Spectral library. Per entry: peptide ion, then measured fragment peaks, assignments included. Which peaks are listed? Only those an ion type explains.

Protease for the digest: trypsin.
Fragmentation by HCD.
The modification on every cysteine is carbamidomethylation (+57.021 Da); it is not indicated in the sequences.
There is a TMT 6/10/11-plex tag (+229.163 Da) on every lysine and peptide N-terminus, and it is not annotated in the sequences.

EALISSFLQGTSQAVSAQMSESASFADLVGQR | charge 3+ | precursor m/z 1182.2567
(120.08, 38) <imm. F>
(175.12, 34) <y1>
(230.17, 21) <whole tag>
(287.13, 34) <internal QGT>
(360.20, 72) <y3>
(430.25, 22) <b2>
(459.26, 21) <y4>
(543.33, 66) <b3>
(572.35, 74) <y5>
(656.41, 75) <b4>
(687.37, 26) <y6>
(743.44, 40) <b5>
(758.41, 33) <y7>
(812.47, 38) <b6-H2O>
(830.48, 62) <b6>
(905.48, 26) <y8>
(949.55, 18) <a7>
(959.53, 49) <b7-H2O>
(977.54, 85) <b7>
(992.51, 50) <y9>
(1063.54, 27) <y10>
(1090.63, 100) <b8>
(1150.58, 50) <y11>
(1218.69, 77) <b9>
(1275.70, 23) <b10>
(1279.62, 23) <y12>
(1366.65, 63) <y13>
(1376.75, 21) <b11>
(1497.69, 44) <y14>
(1625.75, 21) <y15>
(1662.87, 16) <b14>
(1696.79, 17) <y16>
(1783.82, 43) <y17>
Estimated probability: 99%